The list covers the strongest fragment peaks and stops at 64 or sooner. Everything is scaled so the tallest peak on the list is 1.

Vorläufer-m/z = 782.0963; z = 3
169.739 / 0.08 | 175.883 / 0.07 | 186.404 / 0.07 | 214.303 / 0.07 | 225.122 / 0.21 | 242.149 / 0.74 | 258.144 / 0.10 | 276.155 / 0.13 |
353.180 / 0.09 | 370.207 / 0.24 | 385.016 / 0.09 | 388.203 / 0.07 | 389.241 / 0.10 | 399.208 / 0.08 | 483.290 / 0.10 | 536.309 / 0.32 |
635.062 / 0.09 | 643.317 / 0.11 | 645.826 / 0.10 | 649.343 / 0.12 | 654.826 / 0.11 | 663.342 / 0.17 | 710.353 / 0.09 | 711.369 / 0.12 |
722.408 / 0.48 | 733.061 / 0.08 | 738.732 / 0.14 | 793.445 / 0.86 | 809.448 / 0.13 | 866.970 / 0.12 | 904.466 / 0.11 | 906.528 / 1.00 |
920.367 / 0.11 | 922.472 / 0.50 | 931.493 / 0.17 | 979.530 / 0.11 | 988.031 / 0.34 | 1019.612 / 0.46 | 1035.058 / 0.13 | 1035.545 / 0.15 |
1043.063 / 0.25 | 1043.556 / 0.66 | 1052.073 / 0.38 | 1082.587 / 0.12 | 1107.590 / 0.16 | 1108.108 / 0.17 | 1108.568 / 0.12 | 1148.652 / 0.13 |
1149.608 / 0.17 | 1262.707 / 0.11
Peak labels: 276.155 y2 +EK | 389.241 y3 +L | 536.309 y4 +F | 722.408 y5 +K(cm) | 793.445 y6 +A | 906.528 y7 +L | 1019.612 y8 +L | 1148.652 y9 +E | 1262.707 y10 +N | 809.448 y13^2 +KLN | 866.970 y14^2 +D | 931.493 y15^2 +E | 988.031 y16^2 +L | 1052.073 y17^2 +Q | 242.149 b2 +LQ | 370.207 b3 +Q | 483.290 b4 +L | 1082.587 b9 | 663.342 b11^2 +NE | 1035.058 b17^2 | 258.144 y2-H2O | 979.530 y16-NH3^2 | 1043.063 y17-H2O^2 | 1043.556 y17-NH3^2 | 1107.590 y18-NH3^2 | 225.122 b2-NH3 | 353.180 b3-NH3 | 654.826 b11-NH3^2 | 711.369 b12-NH3^2
Hits: {"LQQLEDKLNNELLAK(cm)FLEK": "75%", "anything else": "25%"}

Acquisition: Sample source (organism): Homo sapiens. Recorded for this sample: strain: adipose-derived mesenchymal stromal cells; material: conditioned medium; treatment: none (resting); extract: proteins retained on 3 kDa filter. Enzymatic digestion was performed using trypsin. Spectra from Orbitrap Fusion.